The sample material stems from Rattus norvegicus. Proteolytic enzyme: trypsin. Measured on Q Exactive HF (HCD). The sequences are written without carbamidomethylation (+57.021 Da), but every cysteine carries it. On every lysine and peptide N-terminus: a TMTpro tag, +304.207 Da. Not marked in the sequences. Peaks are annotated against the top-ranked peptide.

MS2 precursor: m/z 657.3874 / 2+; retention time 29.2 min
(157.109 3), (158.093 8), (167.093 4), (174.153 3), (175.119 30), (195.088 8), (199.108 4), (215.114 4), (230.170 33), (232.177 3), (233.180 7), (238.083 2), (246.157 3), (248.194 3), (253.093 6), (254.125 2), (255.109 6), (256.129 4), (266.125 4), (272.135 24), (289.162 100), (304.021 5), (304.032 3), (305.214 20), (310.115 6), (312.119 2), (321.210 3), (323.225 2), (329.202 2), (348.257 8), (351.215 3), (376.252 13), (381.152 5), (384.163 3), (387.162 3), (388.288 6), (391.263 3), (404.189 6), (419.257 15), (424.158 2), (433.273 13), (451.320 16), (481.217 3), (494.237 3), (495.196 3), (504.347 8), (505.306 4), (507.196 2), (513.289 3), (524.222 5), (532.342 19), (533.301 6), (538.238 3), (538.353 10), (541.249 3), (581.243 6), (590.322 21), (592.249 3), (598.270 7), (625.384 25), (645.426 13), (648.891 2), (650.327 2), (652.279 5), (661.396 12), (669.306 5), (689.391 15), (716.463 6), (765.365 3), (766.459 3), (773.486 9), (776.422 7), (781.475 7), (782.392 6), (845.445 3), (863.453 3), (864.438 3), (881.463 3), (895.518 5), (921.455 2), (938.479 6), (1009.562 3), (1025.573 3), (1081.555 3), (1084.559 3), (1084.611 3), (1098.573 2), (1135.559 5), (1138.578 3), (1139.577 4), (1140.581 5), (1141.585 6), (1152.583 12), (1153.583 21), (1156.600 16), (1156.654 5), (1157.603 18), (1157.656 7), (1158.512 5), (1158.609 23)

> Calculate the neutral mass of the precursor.
1312.760 Da, i.e. (m/z − 1.00728) × 2.

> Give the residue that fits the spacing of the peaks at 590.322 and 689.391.
Gap: 99.069 | Match: valine (V) | Residue mass: 99.068

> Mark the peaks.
[(451.320, "y1 +K"), (538.353, "y2 +S"), (625.384, "y3 +S"), (781.475, "y5 +GV"), (895.518, "y6 +N"), (419.257, "b1 +N"), (533.301, "b2 +N"), (590.322, "b3 +G"), (689.391, "b4 +V"), (776.422, "b5 +S"), (863.453, "b6 +S"), (845.445, "b6-H2O"), (391.263, "a1"), (505.306, "a2"), (661.396, "a4"), (305.214, "intact tag")]

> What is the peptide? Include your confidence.
NNGVSSK
Est. probability: 0.99
Also possible: none

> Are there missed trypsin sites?
None were missed.

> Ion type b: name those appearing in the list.
b1, b2, b3, b4, b5 and b6.

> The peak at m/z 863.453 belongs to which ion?
The signal at m/z 863.453 is annotated b6: the first 6 residues (NNGVSS), charge 1+.